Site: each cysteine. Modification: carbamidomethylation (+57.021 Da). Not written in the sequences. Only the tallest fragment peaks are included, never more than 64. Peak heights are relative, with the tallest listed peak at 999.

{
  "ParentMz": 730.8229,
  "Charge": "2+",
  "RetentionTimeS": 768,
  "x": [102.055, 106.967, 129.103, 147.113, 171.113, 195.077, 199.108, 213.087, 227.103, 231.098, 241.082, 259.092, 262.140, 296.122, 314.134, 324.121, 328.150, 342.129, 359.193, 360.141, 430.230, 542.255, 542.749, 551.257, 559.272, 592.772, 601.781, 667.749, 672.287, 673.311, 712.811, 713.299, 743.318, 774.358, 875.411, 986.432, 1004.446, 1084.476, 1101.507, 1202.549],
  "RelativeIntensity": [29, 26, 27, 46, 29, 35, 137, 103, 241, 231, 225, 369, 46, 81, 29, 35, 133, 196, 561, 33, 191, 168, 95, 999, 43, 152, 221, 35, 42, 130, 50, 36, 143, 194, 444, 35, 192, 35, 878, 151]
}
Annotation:
102.055: a1+
129.103: y1-H2O+
147.113: y1+
171.113: int TP-CO
199.108: int TP
213.087: int PD
227.103: int PE
231.098: a2+
241.082: b2-H2O+
259.092: b2+
262.140: y2+
328.150: int ETP
342.129: b3-H2O+
359.193: y3+
360.141: b3+
430.230: y4+
542.749: y10-NH3++
551.257: y10++
559.272: y5+
592.772: y11-H2O++
601.781: y11++
672.287: int PETTNE
673.311: y6+
774.358: y7+
875.411: y8+
1004.446: y9+
1084.476: y10-NH3+
1101.507: y10+
1202.549: y11+
Plausible peptides:
* EETPETTNEAPDK (0.99)
Mods: none; Molecular formula: C59H93N15O28; Calculated monoisotopic mass: 1459.6314 Da; Matched intensity: 90%; Bonds covered: 11 of 12; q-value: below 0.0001; Protein match: Retrovirus-related Pol polyprotein from transposon 17.6 (NEZAVI_LOCUS5731, A0A9P0H2U5); Location: 6-18; Protein's organism: Nezara viridula; Precursor neutral mass: 1459.631 Da; Stretches of unproven order: none

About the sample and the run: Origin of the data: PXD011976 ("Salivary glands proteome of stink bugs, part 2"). Taxon: Nezara viridula. The sample: material: salivary glands; sex and stage: mature female; extract: soluble protein extract, trypsin digest. Digestion protease: trypsin. Which instrument? Q Exactive Plus.